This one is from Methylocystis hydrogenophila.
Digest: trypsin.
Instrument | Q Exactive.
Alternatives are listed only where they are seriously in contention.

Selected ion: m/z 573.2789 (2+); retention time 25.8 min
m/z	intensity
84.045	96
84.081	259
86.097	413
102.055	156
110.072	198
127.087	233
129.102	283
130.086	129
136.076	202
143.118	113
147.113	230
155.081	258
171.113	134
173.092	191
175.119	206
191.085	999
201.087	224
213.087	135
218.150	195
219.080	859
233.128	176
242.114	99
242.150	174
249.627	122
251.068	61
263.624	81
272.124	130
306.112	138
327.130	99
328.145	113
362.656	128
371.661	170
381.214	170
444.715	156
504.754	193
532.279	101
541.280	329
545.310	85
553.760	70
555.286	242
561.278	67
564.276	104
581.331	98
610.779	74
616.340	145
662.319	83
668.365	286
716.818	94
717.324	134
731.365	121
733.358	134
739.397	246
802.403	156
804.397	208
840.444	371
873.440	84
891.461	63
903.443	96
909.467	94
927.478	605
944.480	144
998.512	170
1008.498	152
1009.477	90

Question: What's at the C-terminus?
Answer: Lysine, symbol K.

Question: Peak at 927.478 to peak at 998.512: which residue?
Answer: The interval measures 71.034 and matches alanine (A), residue mass 71.037.

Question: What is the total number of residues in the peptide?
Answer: The peptide has 11 residues.

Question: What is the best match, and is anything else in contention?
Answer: M(ox)ASTASSLYAK
Conf.: 99%

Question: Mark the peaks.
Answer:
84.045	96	?
84.081	259	immonium K-NH3
86.097	413	immonium L/I
102.055	156	?
110.072	198	?
127.087	233	?
129.102	283	y1-H2O
130.086	129	y1-NH3
136.076	202	immonium Y
143.118	113	?
147.113	230	y1
155.081	258	b2-CH4SO
171.113	134	?
173.092	191	internal-TA
175.119	206	?
191.085	999	a2
201.087	224	?
213.087	135	?
218.150	195	y2
219.080	859	b2
233.128	176	?
242.114	99	b3-CH4SO
242.150	174	?
249.627	122	?
251.068	61	?
263.624	81	?
272.124	130	?
306.112	138	b3
327.130	99	?
328.145	113	?
362.656	128	?
371.661	170	?
381.214	170	y3
444.715	156	?
504.754	193	?
532.279	101	?
541.280	329	prec-CH4SO(2+)
545.310	85	?
553.760	70	?
555.286	242	?
561.278	67	?
564.276	104	prec-H2O(2+)
581.331	98	y5
610.779	74	?
616.340	145	?
662.319	83	?
668.365	286	y6
716.818	94	?
717.324	134	?
731.365	121	?
733.358	134	?
739.397	246	y7
802.403	156	?
804.397	208	?
840.444	371	y8
873.440	84	?
891.461	63	?
903.443	96	?
909.467	94	y9-H2O
927.478	605	y9
944.480	144	?
998.512	170	y10
1008.498	152	?
1009.477	90	?

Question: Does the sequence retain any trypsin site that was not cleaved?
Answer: Count: 0.